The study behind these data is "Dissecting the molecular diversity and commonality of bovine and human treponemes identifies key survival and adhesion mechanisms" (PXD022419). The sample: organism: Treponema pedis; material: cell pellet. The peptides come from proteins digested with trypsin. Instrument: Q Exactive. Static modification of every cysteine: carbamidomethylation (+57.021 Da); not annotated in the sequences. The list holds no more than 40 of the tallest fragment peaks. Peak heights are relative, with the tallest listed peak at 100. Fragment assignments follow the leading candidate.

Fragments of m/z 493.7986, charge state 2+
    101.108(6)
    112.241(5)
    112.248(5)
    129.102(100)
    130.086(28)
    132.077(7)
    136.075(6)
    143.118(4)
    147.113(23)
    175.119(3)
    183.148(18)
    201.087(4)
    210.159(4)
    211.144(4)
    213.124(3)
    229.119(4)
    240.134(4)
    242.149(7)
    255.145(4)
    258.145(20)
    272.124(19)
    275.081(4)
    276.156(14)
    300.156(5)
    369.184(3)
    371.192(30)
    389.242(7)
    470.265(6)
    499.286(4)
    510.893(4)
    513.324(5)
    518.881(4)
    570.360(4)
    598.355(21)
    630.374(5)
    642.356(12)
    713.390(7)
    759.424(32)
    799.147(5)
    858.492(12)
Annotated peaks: 101.11 [a1]; 129.10 [y1-18]; 130.09 [y1-17]; 147.11 [y1]; 210.16 [b2-18]; 211.14 [b2-17]; 242.15 [internal AAV]; 258.15 [y2-18]; 272.12 [internal EAA]; 276.16 [y2]; 300.16 [internal VEA]; 371.19 [internal VEAA]; 389.24 [y3]; 499.29 [b5]; 570.36 [a6]; 598.36 [b6]; 630.37 [y6]; 759.42 [y7]; 858.49 [y8]
Best hit: KVEAAVIEK
P(correct): 99%
Modified residues: none; Elemental formula: C44H79N11O14; Error: +1.9 ppm; Matched intensity: 75%; Protein match: Lipoprotein (TPE_2481, S6A1W7); Position in protein: 300-308; Residues whose order the peaks leave open: none